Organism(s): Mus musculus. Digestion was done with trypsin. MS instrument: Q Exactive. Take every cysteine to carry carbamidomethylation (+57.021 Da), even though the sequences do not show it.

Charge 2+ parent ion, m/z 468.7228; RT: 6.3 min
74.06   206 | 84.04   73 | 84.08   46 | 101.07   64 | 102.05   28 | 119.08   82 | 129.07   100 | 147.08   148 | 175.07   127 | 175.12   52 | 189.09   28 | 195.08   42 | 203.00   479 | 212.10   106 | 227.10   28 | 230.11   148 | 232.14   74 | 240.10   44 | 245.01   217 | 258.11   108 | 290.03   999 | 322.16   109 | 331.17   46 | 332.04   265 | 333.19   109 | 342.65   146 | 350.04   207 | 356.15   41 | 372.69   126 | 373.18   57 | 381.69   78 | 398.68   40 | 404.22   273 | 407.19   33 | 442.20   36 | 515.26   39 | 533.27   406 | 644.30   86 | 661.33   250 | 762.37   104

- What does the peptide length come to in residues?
  The peptide is 9 residues long.

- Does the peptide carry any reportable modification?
  No modifications to list.

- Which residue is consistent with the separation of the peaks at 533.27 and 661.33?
  They sit 128.06 apart, and that matches glutamine (Q) (residue mass 128.06).

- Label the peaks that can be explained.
  y1 (175.12), y2 (232.14), y3 (333.19), y4 (404.22), y5 (533.27), y6 (661.33), y6^2 (331.17), y7 (762.37), y7^2 (381.69), b2 (175.07), y5-18 (515.26), y6-17 (644.30), y6-18^2 (322.16), y7-18^2 (372.69), y7-17^2 (373.18), b3-18 (258.11), a2 (147.08), int(ATG-18) (212.10), int(ATG) (230.11), imm(T) (74.06), imm(E-18) (84.04), imm(Q) (101.07), imm(E) (102.05)

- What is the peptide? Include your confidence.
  {"SSTQEATGR": "99%"}

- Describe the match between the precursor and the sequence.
  By calculation the m/z is 468.7227, which means an error of +0.2 ppm.

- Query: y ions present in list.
  y1, y2, y3, y4, y5, y6 and y7.

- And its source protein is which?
  Cochlin (Coch, Q62507), residues 130 to 138.